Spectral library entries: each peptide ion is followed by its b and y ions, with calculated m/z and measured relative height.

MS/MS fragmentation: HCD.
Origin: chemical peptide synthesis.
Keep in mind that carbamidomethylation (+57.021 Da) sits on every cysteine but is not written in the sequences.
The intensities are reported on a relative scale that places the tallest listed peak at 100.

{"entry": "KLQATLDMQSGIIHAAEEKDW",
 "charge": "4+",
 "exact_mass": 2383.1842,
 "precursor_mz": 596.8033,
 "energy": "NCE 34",
 "Mz": [205.097,242.186,320.124,370.245,385.724,441.282,448.219,493.222,542.330,549.764,577.262,587.300,606.306,634.817,655.414,678.333,706.304,742.362,770.441,777.341,848.378,865.396,901.481,985.437,1098.521],
 "int": [28,4,23,20,3,11,13,24,23,16,11,3,5,22,16,40,6,13,100,15,17,3,12,19,4],
 "ion": ["y(1)","b(2)","y(2)","b(3)","b(7)++","b(4)","y(3)","y(8)++","b(5)","y(9)++","y(4)","b(11)++","y(10)++","y(11)++","b(6)","y(12)++","y(5)","y(13)++","b(7)","y(6)","y(7)","y(15)++","b(8)","y(8)","y(9)"]}

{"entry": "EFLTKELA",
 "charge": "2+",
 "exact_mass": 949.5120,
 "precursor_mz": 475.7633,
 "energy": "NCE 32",
 "Mz": [203.139,277.118,332.182,337.708,460.277,561.324,619.345,674.408,748.388,821.477,861.472],
 "int": [15,30,6,9,51,100,4,48,12,5,3],
 "ion": ["y(2)","b(2)","y(3)","y(6)++","y(4)","y(5)","b(5)","y(6)","b(6)","y(7)","b(7)"]}

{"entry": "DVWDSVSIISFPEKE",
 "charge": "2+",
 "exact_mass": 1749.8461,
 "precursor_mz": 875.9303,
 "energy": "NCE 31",
 "Mz": [148.060,215.103,276.155,401.182,405.198,502.251,516.209,603.241,649.319,702.309,736.351,789.341,849.435,902.425,962.519,1049.551,1148.620,1235.652,1350.679,1536.758],
 "int": [1,11,26,10,3,100,11,10,21,2,32,2,23,1,8,36,9,14,12,3],
 "ion": ["y(1)","b(2)","y(2)","b(3)","y(3)","y(4)","b(4)","b(5)","y(5)","b(6)","y(6)","b(7)","y(7)","b(8)","y(8)","y(9)","y(10)","y(11)","y(12)","y(13)"]}

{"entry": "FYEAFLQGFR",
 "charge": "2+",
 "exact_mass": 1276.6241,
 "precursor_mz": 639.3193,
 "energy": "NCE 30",
 "Mz": [175.119,311.139,322.187,379.209,440.182,507.267,511.219,620.352,767.420,838.457,967.500,1130.563],
 "int": [6,40,4,21,18,22,9,34,47,64,100,11],
 "ion": ["y(1)","b(2)","y(2)","y(3)","b(3)","y(4)","b(4)","y(5)","y(6)","y(7)","y(8)","y(9)"]}

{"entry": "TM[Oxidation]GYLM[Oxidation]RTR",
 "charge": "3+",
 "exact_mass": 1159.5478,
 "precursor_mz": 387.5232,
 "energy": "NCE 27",
 "Mz": [175.119,249.090,276.167,290.155,346.697,428.229,456.740,530.257],
 "int": [5,4,2,2,6,9,100,20],
 "ion": ["y(1)","b(2)","y(2)","y(4)++","y(5)++","y(6)++","y(7)++","y(8)++"]}

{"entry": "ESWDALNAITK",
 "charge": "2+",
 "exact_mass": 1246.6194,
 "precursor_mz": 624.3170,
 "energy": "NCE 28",
 "Mz": [147.113,217.082,248.160,361.245,403.161,432.282,516.280,518.188,546.325,559.796,589.225,659.409,702.309,730.446,845.473,887.389,1031.552,1118.584],
 "int": [9,10,31,13,2,15,14,5,53,2,3,72,1,75,100,2,28,4],
 "ion": ["y(1)","b(2)","y(2)","y(3)","b(3)","y(4)","y(9)++","b(4)","y(5)","y(10)++","b(5)","y(6)","b(6)","y(7)","y(8)","b(8)","y(9)","y(10)"]}

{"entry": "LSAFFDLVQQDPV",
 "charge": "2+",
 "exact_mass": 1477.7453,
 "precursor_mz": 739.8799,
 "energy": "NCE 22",
 "Mz": [215.139,272.160,330.166,419.229,458.225,566.297,586.283,681.324,685.352,794.408,798.436,893.477,913.463,1021.535,1060.531,1149.594,1264.621,1365.668],
 "int": [100,2,21,4,9,6,33,16,11,11,4,21,4,7,2,7,34,4],
 "ion": ["y(2)","b(3)","y(3)","b(4)","y(4)","b(5)","y(5)","b(6)","y(6)","b(7)","y(7)","b(8)","y(8)","b(9)","y(9)","b(10)","b(11)","y(12)"]}

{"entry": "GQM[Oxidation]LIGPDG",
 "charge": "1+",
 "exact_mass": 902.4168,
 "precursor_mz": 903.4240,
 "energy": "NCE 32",
 "Mz": [186.087,288.119,333.123,345.140,446.207,458.225,559.291,616.312,718.344],
 "int": [17,20,100,26,56,15,11,5,1],
 "ion": ["b(2)","y(3)","b(3)","y(4)","b(4)","y(5)","b(5)","b(6)","y(7)"]}

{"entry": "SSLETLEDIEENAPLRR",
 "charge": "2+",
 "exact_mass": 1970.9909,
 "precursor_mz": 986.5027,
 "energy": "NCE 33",
 "Mz": [175.071,175.119,288.155,331.220,417.198,492.765,518.246,541.357,549.307,606.820,612.394,631.330,671.341,726.437,727.884,760.372,778.407,842.929,855.480,875.399,899.471,942.987,984.522,988.483,1097.606,1117.526,1212.633,1246.568,1341.676,1431.649,1454.760,1555.807,1797.886],
 "int": [4,40,7,2,9,2,10,7,100,23,5,7,6,11,8,5,31,5,12,10,6,3,5,3,18,2,5,2,5,2,2,2,8],
 "ion": ["b(2)","y(1)","b(3)","y(2)","b(4)","y(8)++","b(5)","y(4)","y(9)++","y(10)++","y(5)","b(6)","y(11)++","y(6)","y(12)++","b(7)","y(13)++","y(14)++","y(7)","b(8)","y(15)++","y(16)++","y(8)","b(9)","y(9)","b(10)","y(10)","b(11)","y(11)","b(13)","y(12)","y(13)","b(16)"]}

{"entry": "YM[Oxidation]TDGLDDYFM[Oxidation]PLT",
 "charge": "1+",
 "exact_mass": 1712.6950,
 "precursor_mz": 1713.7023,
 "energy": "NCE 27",
 "Mz": [311.106,330.202,477.238,527.181,697.286,787.370,812.313,927.340,1017.423,1090.403,1187.529,1237.472,1384.507,1403.604,1481.560,1594.644],
 "int": [7,37,40,6,12,5,21,37,9,38,9,58,100,11,6,22],
 "ion": ["b(2)","y(3)","y(4)","b(4)","b(6)","y(6)","b(7)","b(8)","y(8)","b(9)","y(10)","b(10)","b(11)","y(12)","b(12)","b(13)"]}